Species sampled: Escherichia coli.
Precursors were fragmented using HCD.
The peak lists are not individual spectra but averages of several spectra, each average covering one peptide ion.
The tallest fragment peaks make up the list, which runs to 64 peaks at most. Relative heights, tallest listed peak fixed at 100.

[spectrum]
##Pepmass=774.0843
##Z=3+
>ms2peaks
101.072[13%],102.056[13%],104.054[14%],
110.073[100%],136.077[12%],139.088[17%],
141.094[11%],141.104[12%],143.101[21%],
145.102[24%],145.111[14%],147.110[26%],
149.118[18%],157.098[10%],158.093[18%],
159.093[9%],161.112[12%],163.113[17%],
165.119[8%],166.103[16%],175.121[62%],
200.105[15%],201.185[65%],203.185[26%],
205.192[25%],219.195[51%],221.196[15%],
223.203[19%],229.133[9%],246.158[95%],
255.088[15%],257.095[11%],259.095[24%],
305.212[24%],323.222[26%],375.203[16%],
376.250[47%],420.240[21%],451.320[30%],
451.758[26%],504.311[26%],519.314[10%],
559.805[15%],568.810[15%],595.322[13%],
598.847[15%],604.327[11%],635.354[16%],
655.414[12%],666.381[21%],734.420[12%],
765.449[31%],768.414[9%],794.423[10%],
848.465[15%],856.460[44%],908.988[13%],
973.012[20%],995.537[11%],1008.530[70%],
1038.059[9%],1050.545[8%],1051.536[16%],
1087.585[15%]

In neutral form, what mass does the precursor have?
Neutral mass = 3 × (m/z − 1.00728) = 2319.231 Da.

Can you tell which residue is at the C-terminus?
R = arginine.

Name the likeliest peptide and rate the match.
[iTRAQ8plex]-AQMVNFEALRPLAAEEAR
Est. probability: 0.99

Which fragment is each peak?
101.072: imm Q | 102.056: imm E | 104.054: imm M | 158.093: y1-17 | 175.121: y1 | 229.133: y2-17 | 246.158: y2 | 305.212: intact tag | 375.203: y3 | 376.250: b1 | 504.311: b2 | 598.847: y11^2 | 635.354: b3 | 734.420: b4 | 768.414: precursor-17^3 | 848.465: b5 | 856.460: y8 | 973.012: y17^2 | 995.537: b6 | 1038.059: b16^2